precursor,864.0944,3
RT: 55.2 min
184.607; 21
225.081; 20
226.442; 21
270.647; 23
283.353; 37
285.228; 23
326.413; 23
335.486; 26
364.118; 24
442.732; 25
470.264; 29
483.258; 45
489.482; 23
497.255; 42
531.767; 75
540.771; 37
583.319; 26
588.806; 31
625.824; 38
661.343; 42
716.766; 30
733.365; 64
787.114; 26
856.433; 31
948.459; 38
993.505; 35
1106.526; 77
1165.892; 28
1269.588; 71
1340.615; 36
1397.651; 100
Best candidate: RILQAC[+57.0215]GGHSIGAYSASQGIEC[+57.0215]VR (probable, 90%)
Theoretical neutral mass: 2589.2540 Da | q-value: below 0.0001
Annotation: y6 at 733.365, y8 at 948.459, y10 at 1106.526, y11 at 1269.588, y12 at 1340.615, y13 at 1397.651, b9 at 993.505, b9(2+) at 497.255, b10(2+) at 540.771, b12(2+) at 625.824, b13(2+) at 661.343, b10-18(2+) at 531.767, b11-17(2+) at 588.806

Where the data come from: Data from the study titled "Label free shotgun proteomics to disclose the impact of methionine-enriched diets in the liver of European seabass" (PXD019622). The biological source of the sample is Dicentrarchus labrax. Conditions of this sample: material: liver; time: 85 days of feeding. The proteins had been digested by trypsin. Source instrument: Q Exactive.